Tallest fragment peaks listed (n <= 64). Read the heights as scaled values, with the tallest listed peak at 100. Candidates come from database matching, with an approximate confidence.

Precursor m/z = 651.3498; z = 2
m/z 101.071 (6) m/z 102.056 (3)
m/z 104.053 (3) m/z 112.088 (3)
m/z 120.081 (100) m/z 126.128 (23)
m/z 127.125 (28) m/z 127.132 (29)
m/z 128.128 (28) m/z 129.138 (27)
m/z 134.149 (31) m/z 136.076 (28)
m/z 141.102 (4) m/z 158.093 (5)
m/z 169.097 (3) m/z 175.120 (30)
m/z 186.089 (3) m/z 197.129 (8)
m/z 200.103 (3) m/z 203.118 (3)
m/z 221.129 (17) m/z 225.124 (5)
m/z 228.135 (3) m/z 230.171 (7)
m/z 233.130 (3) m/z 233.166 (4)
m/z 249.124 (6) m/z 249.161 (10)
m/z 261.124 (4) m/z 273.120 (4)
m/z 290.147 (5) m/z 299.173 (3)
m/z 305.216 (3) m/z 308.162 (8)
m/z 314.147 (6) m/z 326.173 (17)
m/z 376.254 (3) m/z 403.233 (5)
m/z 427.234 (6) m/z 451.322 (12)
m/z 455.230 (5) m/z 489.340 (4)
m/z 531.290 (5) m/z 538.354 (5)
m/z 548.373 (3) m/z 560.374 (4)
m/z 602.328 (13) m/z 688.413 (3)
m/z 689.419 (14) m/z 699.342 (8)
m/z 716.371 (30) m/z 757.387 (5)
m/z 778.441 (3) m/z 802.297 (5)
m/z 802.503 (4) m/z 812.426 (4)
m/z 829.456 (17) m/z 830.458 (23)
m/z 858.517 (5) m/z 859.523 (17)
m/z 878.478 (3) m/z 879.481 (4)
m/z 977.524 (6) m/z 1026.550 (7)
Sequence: Q[Ammonia-loss]ITFLNAQIDR
Est. probability: 70%
Neutral mass: 1300.685 Da
Annotated peaks: 175.120 = y1 | 290.147 = y2 | 403.233 = y3 | 531.290 = y4 | 602.328 = y5 | 716.371 = y6 | 829.456 = y7 | 225.124 = b2 | 326.173 = b3 | 158.093 = y1-NH3 | 273.120 = y2-NH3 | 699.342 = y6-NH3 | 812.426 = y7-NH3 | 308.162 = b3-H2O | 455.230 = b4-H2O | 197.129 = a2 | 299.173 = int. LNA | 314.147 = int. NAQ | 427.234 = int. LNAQ | 101.071 = imm. Q | 112.088 = imm. R-NH3 | 120.081 = imm. F

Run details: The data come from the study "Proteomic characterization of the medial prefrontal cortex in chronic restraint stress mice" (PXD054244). In terms of species, the sample is from Mus musculus. Enzymatic digestion was performed using trypsin. The instrument in this experiment was Orbitrap Fusion Lumos.